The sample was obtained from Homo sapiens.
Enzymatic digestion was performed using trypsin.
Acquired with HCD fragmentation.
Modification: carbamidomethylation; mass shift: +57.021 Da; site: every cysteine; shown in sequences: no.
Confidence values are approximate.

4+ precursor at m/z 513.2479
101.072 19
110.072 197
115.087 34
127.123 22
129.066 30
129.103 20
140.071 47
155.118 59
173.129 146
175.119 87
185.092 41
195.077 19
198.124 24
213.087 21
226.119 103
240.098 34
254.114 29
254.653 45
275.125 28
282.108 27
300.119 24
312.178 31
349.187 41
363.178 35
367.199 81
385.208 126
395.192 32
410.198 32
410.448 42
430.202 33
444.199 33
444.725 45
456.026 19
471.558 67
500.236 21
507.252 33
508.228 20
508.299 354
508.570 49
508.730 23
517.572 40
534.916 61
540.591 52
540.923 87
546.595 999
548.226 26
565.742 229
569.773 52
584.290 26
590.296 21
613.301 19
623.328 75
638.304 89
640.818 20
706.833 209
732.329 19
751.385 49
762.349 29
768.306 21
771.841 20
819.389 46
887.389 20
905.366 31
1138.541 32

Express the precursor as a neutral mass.
Using (m/z − 1.00728) × 4, the mass is 2048.962 Da.

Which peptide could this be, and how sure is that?
1) [-17.0265]-QTSIPQHHSYHQDPVHR | 0.99

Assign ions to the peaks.
y13^3 (546.595), y4 (508.299), y11^2 (706.833), imm. H (110.072), int(PQ) (226.119), y1 (175.119), y5 (623.328), y11^3 (471.558), y9^2 (569.773), y6 (751.385), y13^2 (819.389), y7^2 (444.725), y4^2 (254.653), a2 (185.092), int(PQH) (363.178), y9 (1138.541), b4-H2O (395.192), y2 (312.178), y12-NH3^2 (762.349), int(HH) (275.125), b3-H2O (282.108), y14^3 (584.290), int(PQ-CO) (198.124), b3 (300.119), b9^2 (500.236), b2 (213.087), b13^2 (771.841), y15^3 (613.301), b2-H2O (195.077), imm. Q (101.072)

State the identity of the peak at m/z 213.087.
m/z 213.087: b2, the first 2 residues (QT), charge 1+.

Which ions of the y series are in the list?
y1, y2, y4, y5, y6, y7, y9, y11, y13, y14 and y15.

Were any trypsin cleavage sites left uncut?
No site was missed.